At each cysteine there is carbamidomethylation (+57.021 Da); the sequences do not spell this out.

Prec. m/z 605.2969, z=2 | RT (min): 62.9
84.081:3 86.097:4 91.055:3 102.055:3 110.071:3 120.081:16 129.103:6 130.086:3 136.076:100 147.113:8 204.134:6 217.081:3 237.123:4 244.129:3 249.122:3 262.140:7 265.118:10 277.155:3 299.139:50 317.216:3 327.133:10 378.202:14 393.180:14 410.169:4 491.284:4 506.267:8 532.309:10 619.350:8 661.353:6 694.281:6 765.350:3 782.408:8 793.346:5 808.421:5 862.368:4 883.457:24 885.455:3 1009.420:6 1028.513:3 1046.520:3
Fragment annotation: 136.076 (imm. Y), 299.139 (a2), 883.457 (y7), 393.180 (y3), 378.202 (int. TYL), 327.133 (b2), 265.118 (int. YT), 506.267 (y4), 619.350 (y5), 147.113 (y1), 782.408 (y6), 262.140 (y2), 129.103 (y1-18), 86.097 (imm. L/I), 410.169 (b3-18), 491.284 (int. TYLI), 237.123 (int. YT-28), 1046.520 (y8), 84.081 (imm. K-17), 244.129 (y2-18), 130.086 (y1-17), 277.155 (int. YL), 1028.513 (y8-18)
Peptide candidates: {"YYTYLIMN[Deamidated]K": "99%"}
PTMs: deamidation on N8
Monoisotopic mass: 1208.5787 Da
Precursor error: +0.4 ppm
Share of listed intensity explained: 78%
Bonds covered: 8 of 8
Source protein: Complement C3 (C3, P01024)
Location: 489-497
Protein's organism: Homo sapiens
Neutral mass: 1208.579 Da

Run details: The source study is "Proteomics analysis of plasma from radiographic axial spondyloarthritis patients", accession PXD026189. Sample from Homo sapiens. Proteins were proteolysed with trypsin. Mass spectrometer used: Q Exactive HF.